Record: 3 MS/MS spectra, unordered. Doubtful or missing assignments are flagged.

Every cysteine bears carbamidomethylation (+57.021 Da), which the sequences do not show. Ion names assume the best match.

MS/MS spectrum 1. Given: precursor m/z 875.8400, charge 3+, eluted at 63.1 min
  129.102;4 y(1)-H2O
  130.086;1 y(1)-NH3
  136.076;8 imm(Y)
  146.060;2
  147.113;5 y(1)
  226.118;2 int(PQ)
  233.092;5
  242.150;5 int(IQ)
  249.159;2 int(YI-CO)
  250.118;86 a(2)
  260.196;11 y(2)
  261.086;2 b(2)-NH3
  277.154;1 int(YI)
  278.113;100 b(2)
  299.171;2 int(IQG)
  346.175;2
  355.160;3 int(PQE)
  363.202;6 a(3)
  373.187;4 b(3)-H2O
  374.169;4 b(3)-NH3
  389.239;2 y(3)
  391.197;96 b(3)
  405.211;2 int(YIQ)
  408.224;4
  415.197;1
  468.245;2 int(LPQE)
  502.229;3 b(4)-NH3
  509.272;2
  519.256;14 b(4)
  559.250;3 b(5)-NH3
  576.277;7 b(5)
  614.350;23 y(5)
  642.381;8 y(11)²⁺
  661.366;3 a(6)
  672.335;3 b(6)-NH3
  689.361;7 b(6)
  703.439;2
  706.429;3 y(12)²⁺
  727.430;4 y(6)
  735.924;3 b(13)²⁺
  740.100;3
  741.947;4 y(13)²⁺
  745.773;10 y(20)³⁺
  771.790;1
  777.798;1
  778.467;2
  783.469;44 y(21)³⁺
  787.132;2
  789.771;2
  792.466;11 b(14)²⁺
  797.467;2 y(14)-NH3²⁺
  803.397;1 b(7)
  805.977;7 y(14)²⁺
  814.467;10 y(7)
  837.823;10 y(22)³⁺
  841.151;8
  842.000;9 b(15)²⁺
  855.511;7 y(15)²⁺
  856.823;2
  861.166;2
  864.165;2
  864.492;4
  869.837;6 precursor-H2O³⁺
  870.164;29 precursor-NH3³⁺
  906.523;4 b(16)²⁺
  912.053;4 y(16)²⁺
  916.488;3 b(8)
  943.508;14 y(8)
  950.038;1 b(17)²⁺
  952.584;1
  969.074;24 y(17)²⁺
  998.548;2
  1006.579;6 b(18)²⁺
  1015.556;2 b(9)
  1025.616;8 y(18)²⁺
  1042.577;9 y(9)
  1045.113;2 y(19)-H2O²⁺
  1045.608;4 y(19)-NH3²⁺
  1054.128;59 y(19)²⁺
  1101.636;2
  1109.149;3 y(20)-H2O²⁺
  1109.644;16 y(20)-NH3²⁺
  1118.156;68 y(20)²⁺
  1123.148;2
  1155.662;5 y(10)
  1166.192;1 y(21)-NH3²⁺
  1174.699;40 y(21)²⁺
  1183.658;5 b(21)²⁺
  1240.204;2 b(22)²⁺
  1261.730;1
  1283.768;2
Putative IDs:
  NYIQGINLVQAKKLVESLPQEIK - 0.99
Share of listed intensity explained: 94%
Backbone bonds with an ion: 21 of 22
From protein: Large ribosomal subunit protein bL12m (MRPL12, P52815)
Protein positions: 151-173

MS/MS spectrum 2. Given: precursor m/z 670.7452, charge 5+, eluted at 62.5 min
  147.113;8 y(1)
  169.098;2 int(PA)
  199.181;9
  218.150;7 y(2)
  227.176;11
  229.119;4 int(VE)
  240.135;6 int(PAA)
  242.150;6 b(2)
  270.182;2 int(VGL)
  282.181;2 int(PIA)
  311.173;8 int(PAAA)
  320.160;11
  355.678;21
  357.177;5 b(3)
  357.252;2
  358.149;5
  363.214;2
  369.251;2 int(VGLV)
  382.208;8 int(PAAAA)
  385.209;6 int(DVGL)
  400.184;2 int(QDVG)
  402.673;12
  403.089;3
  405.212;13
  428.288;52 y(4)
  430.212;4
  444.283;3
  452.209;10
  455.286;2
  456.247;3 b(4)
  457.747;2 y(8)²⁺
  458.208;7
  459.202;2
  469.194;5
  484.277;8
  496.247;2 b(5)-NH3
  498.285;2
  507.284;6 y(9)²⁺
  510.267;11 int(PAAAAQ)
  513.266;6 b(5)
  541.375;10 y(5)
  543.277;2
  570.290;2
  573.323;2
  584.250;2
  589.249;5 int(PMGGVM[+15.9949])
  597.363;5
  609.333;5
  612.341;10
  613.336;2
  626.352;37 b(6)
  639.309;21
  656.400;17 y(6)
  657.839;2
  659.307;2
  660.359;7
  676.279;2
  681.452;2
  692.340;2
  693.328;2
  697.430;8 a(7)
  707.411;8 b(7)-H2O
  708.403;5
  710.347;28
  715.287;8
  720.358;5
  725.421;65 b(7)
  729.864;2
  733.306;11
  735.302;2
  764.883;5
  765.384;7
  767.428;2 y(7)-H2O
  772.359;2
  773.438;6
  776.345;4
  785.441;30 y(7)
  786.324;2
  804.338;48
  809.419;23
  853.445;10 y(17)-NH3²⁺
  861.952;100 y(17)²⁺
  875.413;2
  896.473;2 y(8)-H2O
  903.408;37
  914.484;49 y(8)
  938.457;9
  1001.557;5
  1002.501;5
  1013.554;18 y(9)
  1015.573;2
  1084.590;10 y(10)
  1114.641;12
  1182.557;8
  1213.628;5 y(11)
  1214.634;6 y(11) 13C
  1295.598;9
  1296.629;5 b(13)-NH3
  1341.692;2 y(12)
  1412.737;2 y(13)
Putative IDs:
  IQDVGLVPMGGVM[+15.9949]SGAVPAAAAQEAVEEDIPIAK - 0.60
  IQDVGLVPM[+15.9949]GGVMSGAVPAAAAQEAVEEDIPIAK - 0.35
From protein: Large ribosomal subunit protein bL12m (MRPL12, P52815)
Protein positions: 92-125

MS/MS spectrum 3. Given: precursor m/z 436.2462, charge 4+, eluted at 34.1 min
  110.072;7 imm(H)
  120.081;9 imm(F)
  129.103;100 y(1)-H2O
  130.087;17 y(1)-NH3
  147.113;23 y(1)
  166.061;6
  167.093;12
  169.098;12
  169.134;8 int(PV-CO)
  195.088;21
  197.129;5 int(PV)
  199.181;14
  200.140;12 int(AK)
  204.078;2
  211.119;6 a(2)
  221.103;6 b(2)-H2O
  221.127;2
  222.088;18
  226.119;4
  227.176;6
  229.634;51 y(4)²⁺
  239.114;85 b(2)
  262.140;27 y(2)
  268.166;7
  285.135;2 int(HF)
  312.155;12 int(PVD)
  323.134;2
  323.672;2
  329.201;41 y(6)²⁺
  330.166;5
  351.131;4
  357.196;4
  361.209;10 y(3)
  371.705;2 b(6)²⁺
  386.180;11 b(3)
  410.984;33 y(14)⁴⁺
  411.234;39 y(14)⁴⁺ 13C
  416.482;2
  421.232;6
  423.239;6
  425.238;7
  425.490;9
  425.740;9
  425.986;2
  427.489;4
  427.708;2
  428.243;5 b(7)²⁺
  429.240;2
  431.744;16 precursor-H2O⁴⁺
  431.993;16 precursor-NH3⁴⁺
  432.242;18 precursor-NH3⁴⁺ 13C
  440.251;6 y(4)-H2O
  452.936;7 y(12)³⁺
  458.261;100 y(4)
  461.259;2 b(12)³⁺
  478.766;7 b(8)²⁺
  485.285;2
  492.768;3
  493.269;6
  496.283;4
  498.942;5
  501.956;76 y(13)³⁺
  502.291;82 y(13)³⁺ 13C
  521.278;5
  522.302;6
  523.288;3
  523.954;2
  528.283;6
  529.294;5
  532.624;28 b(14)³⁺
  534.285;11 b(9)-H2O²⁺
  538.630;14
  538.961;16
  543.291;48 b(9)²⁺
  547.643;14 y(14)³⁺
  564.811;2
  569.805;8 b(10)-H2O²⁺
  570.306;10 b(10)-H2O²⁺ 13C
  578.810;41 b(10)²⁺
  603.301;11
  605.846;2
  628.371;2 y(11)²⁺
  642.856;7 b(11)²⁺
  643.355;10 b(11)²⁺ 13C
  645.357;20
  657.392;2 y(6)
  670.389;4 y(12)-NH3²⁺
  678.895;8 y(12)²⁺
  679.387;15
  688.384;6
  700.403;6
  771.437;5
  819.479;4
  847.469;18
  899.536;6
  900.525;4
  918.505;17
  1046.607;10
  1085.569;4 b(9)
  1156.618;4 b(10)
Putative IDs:
  THFTVRLTEAKPVDK - 0.99
Share of listed intensity explained: 73%
Backbone bonds with an ion: 13 of 14
From protein: Large ribosomal subunit protein bL12m (MRPL12, P52815)
Protein positions: 128-142

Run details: Sample from Homo sapiens. Digestion was done with trypsin. Note that fragmentation was by HCD.